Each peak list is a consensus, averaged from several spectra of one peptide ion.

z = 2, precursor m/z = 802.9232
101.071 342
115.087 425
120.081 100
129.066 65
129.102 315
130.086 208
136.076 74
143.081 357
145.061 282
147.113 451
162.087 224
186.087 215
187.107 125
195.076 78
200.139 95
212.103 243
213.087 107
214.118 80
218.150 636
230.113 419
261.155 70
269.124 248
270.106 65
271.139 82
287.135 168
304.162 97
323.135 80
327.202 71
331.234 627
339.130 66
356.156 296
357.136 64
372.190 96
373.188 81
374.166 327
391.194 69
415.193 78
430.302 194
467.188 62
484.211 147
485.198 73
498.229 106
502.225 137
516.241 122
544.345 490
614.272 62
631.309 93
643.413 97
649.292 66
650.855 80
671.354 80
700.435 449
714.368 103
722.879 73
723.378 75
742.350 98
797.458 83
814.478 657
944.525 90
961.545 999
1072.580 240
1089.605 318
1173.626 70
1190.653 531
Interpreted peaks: 147.113 [y1 +K], 218.150 [y2 +A], 331.234 [y3 +L], 430.302 [y4 +V], 544.345 [y5 +N], 643.413 [y6 +V], 700.435 [y7 +G], 814.478 [y8 +N], 961.545 [y9 +F], 1089.605 [y10 +Q], 1190.653 [y11 +T], 143.081 [b1 +[+43.0058]-V], 230.113 [b2 +S], 287.135 [b3 +G], 415.193 [b4 +Q], 516.241 [b5 +T], 129.102 [y1-H2O], 130.086 [y1-NH3], 200.139 [y2-H2O], 797.458 [y8-NH3], 944.525 [y9-NH3], 1072.580 [y10-NH3], 1173.626 [y11-NH3], 650.855 [y12-H2O^2], 722.879 [y14-H2O^2], 723.378 [y14-NH3^2], 212.103 [b2-H2O], 269.124 [b3-H2O], 498.229 [b5-H2O], 115.087 [a1], 145.061 [internal SG], 186.087 [internal GQ], 214.118 [internal VN], 271.139 [internal NGV], 327.202 [internal NVL], 374.166 [internal SGQT], 101.071 [imm(Q)], 120.081 [imm(F)]
Candidate sequences:
1. [+43.0058]-VSGQTQFNGVNVLAK (near certain)
Modified residues: carbamylation on the N-terminus | Bond coverage: 14 of 14 | From protein: Flagellin (fliC, P04949) | Stretches of unproven order: none

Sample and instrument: Biological source: Escherichia coli. Ion dissociation was performed by HCD.